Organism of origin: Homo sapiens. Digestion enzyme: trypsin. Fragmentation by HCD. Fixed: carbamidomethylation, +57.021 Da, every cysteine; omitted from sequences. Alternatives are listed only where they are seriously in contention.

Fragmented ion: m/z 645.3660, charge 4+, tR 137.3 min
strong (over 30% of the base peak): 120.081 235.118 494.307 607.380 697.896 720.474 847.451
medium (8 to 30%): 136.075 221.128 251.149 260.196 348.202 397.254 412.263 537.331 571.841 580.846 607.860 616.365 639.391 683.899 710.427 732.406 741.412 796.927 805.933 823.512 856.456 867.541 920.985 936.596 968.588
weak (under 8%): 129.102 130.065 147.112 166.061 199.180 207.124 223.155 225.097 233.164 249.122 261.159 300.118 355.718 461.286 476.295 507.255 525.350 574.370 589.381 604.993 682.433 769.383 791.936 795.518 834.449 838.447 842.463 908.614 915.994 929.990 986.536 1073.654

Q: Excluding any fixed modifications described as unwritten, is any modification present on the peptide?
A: The answer is no.

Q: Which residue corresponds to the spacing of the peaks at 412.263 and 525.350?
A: The step is 113.087; leucine or isoleucine (L/I) has residue mass 113.084 and matches it.

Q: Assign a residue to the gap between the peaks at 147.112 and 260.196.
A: A difference of 113.084 is observed; it matches leucine or isoleucine (L/I), residue mass 113.084.

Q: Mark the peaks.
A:
m/z 147.11: y1 +K
m/z 260.20: y2 +L
m/z 397.25: y3 +H
m/z 494.31: y4 +P
m/z 720.47: y6 +LL
m/z 867.54: y7 +F
m/z 968.59: y8 +T
m/z 412.26: b4
m/z 525.35: b5 +L
m/z 639.39: b6 +N
m/z 710.43: b7 +A
m/z 355.72: b7(2+)
m/z 823.51: b8 +I
m/z 936.60: b9 +L
m/z 1073.65: b10 +H
m/z 537.33: b10(2+)
m/z 580.85: b11(2+) +S
m/z 616.37: b12(2+) +A
m/z 697.90: b13(2+) +Y
m/z 741.41: b14(2+) +S
m/z 805.93: b15(2+) +E
m/z 856.46: b16(2+) +T
m/z 929.99: b17(2+) +F
m/z 986.54: b18(2+) +L
m/z 129.10: y1-H2O
m/z 476.30: y4-H2O
m/z 571.84: b11-H2O(2+)
m/z 732.41: b14-H2O(2+)
m/z 796.93: b15-H2O(2+)
m/z 847.45: b16-H2O(2+)
m/z 920.99: b17-H2O(2+)
m/z 682.43: a7
m/z 795.52: a8
m/z 207.12: PH-CO internal
m/z 221.13: TF-CO internal
m/z 223.16: LH-CO internal
m/z 225.10: HS internal
m/z 233.16: FL-CO internal
m/z 235.12: PH internal
m/z 249.12: TF internal
m/z 251.15: LH internal
m/z 261.16: FL internal
m/z 348.20: LPH internal
m/z 461.29: LLPH internal
m/z 120.08: Imm-F
m/z 136.08: Imm-Y

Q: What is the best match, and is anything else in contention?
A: RAALLNAILHSAYSETFLLPHLK
Assignment confidence: 0.99

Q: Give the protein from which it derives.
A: Nucleolar protein 11 (NOL11, Q9H8H0), residues 584 to 606.

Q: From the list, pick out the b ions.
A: b4, b5, b6, b7, b8, b9, b10, b11, b12, b13, b14, b15, b16, b17 and b18.